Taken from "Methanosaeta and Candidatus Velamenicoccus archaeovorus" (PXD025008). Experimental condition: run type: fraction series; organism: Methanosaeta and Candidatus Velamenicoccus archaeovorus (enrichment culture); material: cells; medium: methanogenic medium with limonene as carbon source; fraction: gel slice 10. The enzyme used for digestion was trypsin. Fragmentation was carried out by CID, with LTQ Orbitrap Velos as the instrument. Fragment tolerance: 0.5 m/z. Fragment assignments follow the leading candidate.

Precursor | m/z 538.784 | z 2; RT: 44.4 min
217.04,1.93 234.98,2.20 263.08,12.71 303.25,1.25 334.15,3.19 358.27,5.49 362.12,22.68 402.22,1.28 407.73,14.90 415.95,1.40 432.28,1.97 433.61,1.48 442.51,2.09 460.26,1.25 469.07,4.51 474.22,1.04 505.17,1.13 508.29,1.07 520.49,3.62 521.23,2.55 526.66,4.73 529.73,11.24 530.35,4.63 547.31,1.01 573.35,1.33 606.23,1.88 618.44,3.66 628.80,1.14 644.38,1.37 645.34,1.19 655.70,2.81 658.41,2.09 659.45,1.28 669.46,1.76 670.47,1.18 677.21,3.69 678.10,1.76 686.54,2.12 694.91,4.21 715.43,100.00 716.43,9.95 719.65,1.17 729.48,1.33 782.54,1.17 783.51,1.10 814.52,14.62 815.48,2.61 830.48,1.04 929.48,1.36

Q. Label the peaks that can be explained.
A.
618.44  y6+
715.43  y7+
358.27  y7++
814.52  y8+
407.73  y8++
263.08  b2+
362.12  b3+
334.15  a3+
529.73  precursor-H2O++
716.43  y7+ isotope
815.48  y8+ isotope

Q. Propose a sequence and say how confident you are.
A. FDVPADLATK, probability 0.99